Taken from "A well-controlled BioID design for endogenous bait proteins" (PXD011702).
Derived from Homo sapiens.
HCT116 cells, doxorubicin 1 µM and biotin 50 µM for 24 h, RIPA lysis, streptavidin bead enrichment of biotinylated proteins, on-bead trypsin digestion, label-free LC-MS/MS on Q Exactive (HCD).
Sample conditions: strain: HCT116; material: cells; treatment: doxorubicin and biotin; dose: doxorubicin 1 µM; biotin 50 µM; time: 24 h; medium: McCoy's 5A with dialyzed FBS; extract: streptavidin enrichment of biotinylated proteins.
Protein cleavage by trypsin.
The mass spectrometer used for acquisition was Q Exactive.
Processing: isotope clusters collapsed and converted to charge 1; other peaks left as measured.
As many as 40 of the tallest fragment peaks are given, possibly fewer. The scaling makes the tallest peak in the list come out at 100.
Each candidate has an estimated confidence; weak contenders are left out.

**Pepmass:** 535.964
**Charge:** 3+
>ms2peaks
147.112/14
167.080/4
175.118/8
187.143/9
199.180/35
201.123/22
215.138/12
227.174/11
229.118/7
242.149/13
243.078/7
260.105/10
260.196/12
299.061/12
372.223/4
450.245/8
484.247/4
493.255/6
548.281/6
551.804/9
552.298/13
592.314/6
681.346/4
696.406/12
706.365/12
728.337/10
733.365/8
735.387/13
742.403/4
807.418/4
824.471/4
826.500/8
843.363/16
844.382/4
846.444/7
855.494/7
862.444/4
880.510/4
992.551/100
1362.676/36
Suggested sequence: LLQMQPAQHGEIIK, 0.99
Chemical formula: C71H120N20O20S
Theoretical neutral mass: 1604.8708 Da
Explained intensity: 57%
Bonds covered: 7 of 13
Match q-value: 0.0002
Fragment ions:
* 147.112 = y1
* 187.143 = y3++
* 199.180 = a2
* 227.174 = b2
* 242.149 = int. LQ
* 260.105 = int. QM
* 260.196 = y2
* 551.804 = y10-H2O++
* 552.298 = y10-NH3++
* 681.346 = y12-H2O++
* 696.406 = y6
* 824.471 = y7
* 992.551 = y9
* 1362.676 = y12-NH3